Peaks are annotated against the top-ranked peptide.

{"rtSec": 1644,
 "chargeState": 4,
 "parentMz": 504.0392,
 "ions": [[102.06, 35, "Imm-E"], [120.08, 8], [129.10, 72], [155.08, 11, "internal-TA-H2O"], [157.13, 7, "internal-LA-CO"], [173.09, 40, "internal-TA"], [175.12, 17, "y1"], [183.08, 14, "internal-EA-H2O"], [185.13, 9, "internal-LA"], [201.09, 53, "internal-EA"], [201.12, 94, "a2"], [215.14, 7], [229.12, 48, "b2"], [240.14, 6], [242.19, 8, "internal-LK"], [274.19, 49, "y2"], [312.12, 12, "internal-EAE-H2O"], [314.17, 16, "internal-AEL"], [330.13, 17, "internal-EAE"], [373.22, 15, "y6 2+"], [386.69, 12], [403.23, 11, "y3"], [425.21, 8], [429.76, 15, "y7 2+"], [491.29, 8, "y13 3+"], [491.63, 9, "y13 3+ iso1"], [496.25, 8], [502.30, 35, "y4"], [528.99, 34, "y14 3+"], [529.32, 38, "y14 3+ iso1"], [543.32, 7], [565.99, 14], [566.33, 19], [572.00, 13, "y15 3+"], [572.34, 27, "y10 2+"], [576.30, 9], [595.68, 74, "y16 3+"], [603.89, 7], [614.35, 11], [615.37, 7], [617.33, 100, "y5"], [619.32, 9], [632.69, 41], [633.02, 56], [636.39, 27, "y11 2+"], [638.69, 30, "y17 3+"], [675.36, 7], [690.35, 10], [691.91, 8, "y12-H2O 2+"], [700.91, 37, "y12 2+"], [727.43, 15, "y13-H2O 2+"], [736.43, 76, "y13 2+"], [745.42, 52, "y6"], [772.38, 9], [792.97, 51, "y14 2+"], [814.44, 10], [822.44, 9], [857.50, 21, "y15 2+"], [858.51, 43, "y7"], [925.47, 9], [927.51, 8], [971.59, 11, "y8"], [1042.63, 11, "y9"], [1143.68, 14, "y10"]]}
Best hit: VEAELAEKTAILKDVEVR, probability 99%
Source protein: Uncharacterized protein (C3Y92_17685, A0A4P6HQB5); Protein positions: 116-133; Measured neutral mass: 2012.128 Da

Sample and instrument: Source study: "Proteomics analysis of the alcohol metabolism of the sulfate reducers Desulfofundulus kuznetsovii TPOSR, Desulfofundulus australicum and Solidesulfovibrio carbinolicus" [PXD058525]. The sample: material: cells; genotype: wild type; treatment: electron donor: methanol; dose: 20 mM; medium: sulfate basal medium with cobalt and vitamin B12; time: mid-exponential phase. Enzymatic digestion was performed using trypsin. The peptide ions were fragmented by HCD; the mass spectrometer was Orbitrap Exploris 480.